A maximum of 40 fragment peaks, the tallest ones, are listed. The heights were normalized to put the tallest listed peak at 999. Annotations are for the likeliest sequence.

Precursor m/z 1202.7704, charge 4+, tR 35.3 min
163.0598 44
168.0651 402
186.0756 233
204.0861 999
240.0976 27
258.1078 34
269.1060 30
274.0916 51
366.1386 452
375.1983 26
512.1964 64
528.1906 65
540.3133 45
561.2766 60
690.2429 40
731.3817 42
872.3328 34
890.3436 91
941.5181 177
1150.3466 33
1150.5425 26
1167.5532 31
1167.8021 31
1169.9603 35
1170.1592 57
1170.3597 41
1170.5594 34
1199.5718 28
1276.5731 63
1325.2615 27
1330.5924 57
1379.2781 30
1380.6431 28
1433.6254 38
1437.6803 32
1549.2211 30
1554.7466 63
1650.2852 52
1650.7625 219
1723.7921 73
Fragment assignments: none made
Best candidate: unknown

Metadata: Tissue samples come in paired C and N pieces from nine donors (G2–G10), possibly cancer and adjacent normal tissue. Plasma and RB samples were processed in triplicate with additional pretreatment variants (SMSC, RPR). The protease used was trypsin. Fragmentation was carried out by HCD.